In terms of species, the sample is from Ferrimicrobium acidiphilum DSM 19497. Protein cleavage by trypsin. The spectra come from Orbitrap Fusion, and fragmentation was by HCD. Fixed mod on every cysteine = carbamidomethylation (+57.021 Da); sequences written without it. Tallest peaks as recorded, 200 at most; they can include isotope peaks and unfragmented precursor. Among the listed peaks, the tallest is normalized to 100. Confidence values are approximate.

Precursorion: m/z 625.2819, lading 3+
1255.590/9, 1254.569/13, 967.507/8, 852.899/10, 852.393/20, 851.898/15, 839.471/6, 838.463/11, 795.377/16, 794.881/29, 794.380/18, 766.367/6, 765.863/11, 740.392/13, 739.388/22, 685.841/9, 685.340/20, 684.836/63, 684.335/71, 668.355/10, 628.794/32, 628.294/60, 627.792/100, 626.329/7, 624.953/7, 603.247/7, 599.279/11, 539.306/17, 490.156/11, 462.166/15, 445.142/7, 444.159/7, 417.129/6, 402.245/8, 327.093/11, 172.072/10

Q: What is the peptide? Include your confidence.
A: GNDGYIGDDEVAQ(+0.98)HGIGR
ID confidence: 99%

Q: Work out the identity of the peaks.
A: b2 at 172.072, b4-NH3 at 327.093, y4 at 402.245, int GDDE at 417.129, b5-NH3 at 490.156, y5 at 539.306, y11^2+ at 599.279, b6-NH3 at 603.247, y12^2+ at 627.792, y12^2+ isotope at 628.294, y12^2+ 2nd isotope at 628.794, y6 at 668.355, y13^2+ at 684.335, y13^2+ isotope at 684.836, y13^2+ 2nd isotope at 685.340, y13^2+ 3rd isotope at 685.841, y7 at 739.388, y7 isotope at 740.392, y14^2+ at 765.863, y14^2+ isotope at 766.367, y15^2+ at 794.380, y15^2+ isotope at 794.881, y15^2+ 2nd isotope at 795.377, y8 at 838.463, y8 isotope at 839.471, y16^2+ at 851.898, y16^2+ isotope at 852.393, y16^2+ 2nd isotope at 852.899, y9 at 967.507, y12 at 1254.569

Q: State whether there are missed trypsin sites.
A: None were missed.

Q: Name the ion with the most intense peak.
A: That's y12^2+ at m/z 627.792, in other words the last 12 residues (GDDEVAQHGIGR), charge 2+.